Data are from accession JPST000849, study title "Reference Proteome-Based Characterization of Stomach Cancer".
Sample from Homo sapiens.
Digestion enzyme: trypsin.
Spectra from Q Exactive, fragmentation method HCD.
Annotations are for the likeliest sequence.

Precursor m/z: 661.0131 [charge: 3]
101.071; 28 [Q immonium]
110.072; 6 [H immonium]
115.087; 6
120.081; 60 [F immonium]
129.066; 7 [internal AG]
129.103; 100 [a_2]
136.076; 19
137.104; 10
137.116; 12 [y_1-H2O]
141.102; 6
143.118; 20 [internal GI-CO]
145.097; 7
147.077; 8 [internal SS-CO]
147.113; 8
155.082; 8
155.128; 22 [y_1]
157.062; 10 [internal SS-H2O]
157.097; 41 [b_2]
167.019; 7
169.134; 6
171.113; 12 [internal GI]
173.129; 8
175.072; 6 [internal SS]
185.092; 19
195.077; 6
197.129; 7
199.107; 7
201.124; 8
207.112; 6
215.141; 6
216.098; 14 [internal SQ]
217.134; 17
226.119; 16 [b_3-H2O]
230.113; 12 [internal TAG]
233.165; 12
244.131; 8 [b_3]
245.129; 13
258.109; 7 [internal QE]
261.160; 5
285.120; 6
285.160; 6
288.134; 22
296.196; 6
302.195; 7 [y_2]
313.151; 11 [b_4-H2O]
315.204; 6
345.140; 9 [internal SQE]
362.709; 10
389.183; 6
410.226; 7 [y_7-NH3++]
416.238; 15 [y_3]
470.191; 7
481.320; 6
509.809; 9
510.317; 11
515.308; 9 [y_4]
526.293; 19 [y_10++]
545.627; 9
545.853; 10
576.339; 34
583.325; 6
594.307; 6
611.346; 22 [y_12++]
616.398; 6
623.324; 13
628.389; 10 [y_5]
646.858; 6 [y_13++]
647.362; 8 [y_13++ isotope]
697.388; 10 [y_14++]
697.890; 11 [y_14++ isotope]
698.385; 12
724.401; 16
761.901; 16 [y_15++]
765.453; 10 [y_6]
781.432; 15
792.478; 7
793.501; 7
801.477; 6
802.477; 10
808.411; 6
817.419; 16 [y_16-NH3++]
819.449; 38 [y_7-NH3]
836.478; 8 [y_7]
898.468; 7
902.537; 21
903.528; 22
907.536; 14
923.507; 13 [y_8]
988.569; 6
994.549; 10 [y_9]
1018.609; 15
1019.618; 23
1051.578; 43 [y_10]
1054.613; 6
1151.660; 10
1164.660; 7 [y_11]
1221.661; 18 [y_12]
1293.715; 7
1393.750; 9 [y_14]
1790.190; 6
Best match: GVSSQETAGIGASAHLVNFK(+8)
Reliability: 0.99
PTMs: a heavy SILAC label on K20
Elemental formula: C79[13C]6H137N23[15N]2O29
Calculated monoisotopic mass: 1980.0156 Da
Matched intensity: 55%
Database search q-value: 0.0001